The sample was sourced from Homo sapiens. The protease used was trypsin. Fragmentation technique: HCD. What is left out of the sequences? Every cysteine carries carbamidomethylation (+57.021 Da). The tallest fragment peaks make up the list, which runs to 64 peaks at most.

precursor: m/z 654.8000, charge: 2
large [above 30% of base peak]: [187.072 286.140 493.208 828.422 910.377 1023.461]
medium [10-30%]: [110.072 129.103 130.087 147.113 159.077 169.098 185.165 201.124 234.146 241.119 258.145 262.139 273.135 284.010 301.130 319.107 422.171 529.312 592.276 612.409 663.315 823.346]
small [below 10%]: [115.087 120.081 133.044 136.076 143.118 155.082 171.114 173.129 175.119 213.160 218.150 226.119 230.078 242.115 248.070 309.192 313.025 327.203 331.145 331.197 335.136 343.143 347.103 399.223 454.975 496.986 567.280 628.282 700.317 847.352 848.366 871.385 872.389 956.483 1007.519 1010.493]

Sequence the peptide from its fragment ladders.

Precursor at m/z 654.8000 and 2+, hence neutral mass 1307.585 Da.

Beginning at water plus a proton (19.018), read the y ions from the C-terminus:
y1 147.113: +128.095 = K
y2 262.139: +115.026 = D
y3 422.171: +160.032 = C(+57.02)
y4 493.208: +71.037 = A
y5 592.276: +99.068 = V
y6 663.315: +71.039 = A
y7 823.346: +160.031 = C(+57.02)
y8 910.377: +87.031 = S
y9 1023.461: +113.084 = L/I
Spacing between the final y ion and MH+: 285.13 = tentatively E + R, or V + W, order unknown

The b-ion series, read from the N-terminus, with a start of 1.007 (one proton):
b? 187.072: +186.065 = tentatively W, or A + D, or E + G, order unknown
b? 286.140: +99.068 = V
b? 399.223: +113.083 = L/I

From these steps alone: [gap 186.065]VLSCAVACDK. L = Leu or Ile.

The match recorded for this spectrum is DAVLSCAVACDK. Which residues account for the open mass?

- DA: calculated 186.064, observed 186.065
The peptide's calculated mass is 1307.585 Da.

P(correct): 0.99
Peak annotations: y1-H2O (129.10) | y1-NH3 (130.09) | immonium C(cam) (133.04) | internal AV-CO (143.12) | y1 (147.11) | a2 (159.08) | internal AV (171.11) | internal LS-CO (173.13) | internal VL-CO (185.17) | b2 (187.07) | internal LS (201.12) | internal VL (213.16) | internal SC (248.07) | a3 (258.15) | y2 (262.14) | b3 (286.14) | internal SCA (319.11) | internal CAV (331.15) | internal ACD (347.10) | b4 (399.22) | y3 (422.17) | y4 (493.21) | y5 (592.28) | b6-H2O (628.28) | y6 (663.32) | y7 (823.35) | y8 (910.38) | y9 (1023.46)